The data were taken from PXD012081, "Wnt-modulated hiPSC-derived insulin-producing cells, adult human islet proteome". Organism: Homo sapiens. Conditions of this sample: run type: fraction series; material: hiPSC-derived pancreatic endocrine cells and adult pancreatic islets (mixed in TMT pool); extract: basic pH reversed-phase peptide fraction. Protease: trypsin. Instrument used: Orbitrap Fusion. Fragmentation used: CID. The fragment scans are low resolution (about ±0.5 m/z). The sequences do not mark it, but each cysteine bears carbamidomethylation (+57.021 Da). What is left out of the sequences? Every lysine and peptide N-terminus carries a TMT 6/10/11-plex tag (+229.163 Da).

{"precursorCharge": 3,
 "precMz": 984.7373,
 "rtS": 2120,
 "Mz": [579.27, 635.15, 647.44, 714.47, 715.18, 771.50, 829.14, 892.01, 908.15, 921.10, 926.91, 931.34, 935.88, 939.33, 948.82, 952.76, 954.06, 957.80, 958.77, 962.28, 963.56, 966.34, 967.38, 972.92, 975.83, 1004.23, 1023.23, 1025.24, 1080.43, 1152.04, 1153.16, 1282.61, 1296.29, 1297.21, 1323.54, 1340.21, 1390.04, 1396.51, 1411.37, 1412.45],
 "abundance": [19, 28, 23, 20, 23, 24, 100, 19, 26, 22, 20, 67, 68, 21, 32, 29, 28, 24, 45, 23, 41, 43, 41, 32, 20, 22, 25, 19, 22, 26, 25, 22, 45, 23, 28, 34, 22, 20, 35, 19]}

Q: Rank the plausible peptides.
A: HLVCNGDQDCLDGSDEDDCEDVR (99%)

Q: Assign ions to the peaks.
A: 908.15 -> y7; 1296.29 -> y11; 1411.37 -> y12; 579.27 -> b3; 1025.24 -> b7; 635.15 -> b9++; 715.18 -> b10++; 771.50 -> b11++; 829.14 -> b12++; 958.77 -> b15++; 1023.23 -> b16++; 1080.43 -> b17++; 1282.61 -> b20++; 1340.21 -> b21++; 1297.21 -> y11 iso1; 1412.45 -> y12 iso1

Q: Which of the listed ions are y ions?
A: y7, y11 and y12.

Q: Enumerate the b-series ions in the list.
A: b3, b7, b9, b10, b11, b12, b15, b16, b17, b20 and b21.

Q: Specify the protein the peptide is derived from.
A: Complement component C8 alpha chain (C8A, P07357), residues 112 to 134.